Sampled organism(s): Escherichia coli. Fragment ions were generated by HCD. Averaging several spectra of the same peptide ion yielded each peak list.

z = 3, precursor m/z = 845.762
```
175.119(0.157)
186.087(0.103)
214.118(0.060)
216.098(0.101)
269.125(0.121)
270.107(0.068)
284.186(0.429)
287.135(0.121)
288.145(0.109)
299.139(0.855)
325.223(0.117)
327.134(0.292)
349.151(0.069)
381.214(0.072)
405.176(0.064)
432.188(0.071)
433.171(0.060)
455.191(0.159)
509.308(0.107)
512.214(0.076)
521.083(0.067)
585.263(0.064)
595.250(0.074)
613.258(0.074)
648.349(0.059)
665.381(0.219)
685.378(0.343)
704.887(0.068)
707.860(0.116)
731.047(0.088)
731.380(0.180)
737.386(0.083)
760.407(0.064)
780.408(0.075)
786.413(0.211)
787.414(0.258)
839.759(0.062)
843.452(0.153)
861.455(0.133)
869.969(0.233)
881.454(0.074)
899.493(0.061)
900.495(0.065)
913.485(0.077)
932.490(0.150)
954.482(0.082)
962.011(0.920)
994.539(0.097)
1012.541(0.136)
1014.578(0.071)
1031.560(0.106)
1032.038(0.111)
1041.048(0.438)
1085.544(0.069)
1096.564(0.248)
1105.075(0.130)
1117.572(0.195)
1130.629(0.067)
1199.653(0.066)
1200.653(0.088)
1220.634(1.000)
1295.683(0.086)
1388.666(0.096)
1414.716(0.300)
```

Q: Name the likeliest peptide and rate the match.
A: YYQGTPSPVKH[+57.0215]PELTDMVIFR
ID confidence: 98%
Also possible: nothing close

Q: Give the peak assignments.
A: y10 at 1220.634, y16++ at 962.011, a2 at 299.139, y18++ at 1041.048, y11 at 1414.716, b2 at 327.134, y19-NH3++ at 1096.564, y14++ at 869.969, y5 at 665.381, b3 at 455.191, y1 at 175.119, y17++ at 1012.541, y14-NH3++ at 861.455, y19++ at 1105.075, internal-QGT at 287.135, internal-QGT-H2O at 269.125, internal-PVK at 325.223, y11++ at 707.860, y18-H2O++ at 1032.038, internal-PSPVK at 509.308, internal-QG at 186.087, y8 at 994.539, y15++ at 913.485, b4 at 512.214, y6 at 780.408, y7 at 881.454, b5-H2O at 595.250, b5 at 613.258, internal-PSPV at 381.214, internal-YQG at 349.151, a5 at 585.263, parent-H2O+++ at 839.759, y5-NH3 at 648.349

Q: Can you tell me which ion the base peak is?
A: For m/z 1220.634, the assignment is y10: the last 10 residues (PELTDMVIFR), charge 1+.

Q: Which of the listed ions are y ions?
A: y1, y5, y6, y7, y8, y10, y11, y14, y15, y16, y17, y18 and y19.